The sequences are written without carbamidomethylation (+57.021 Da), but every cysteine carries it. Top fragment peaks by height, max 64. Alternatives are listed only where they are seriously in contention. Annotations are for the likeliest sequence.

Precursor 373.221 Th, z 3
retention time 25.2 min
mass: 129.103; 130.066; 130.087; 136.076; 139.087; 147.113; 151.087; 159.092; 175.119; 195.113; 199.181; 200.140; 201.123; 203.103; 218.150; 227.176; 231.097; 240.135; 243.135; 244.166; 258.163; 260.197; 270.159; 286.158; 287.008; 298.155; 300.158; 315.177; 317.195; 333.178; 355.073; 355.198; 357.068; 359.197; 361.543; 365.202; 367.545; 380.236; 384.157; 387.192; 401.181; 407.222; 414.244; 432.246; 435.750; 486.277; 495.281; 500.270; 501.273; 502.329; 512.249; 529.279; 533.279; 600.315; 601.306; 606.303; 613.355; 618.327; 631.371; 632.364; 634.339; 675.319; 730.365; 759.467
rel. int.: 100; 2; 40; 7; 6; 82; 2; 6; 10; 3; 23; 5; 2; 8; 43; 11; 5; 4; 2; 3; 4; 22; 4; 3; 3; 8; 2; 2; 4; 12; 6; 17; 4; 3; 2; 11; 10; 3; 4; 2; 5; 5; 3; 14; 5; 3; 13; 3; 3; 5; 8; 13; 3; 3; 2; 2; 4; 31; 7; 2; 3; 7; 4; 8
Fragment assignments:
129.103 y1-H2O+
130.087 y1-NH3+
147.113 y1+
260.197 y2+
300.158 b5-NH3++
359.197 b3+
367.545 prec-NH3+++
380.236 y6++
387.192 internal-EKE
435.750 y7-H2O++
486.277 b8++
495.281 y8++
502.329 y4+
613.355 y5-H2O+
631.371 y5+
759.467 y6+
Hits:
#1 KTEKEELLK [almost certain, 99%]
Modified residues: none
Elemental formula: C49H88N12O17
Explained intensity: 48%
Cleavages seen: 6 of 8
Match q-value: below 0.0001
Measured neutral mass: 1116.641 Da
Residues the ladder does not order: T2-E3, E6-L7

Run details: The sample comes from Bombyx mori. The sample: material: whole animal; time: pupa, day 3 post-pupation; stage: pupa. Digested with trypsin. Instrument: Orbitrap Exploris 480; fragmentation: HCD.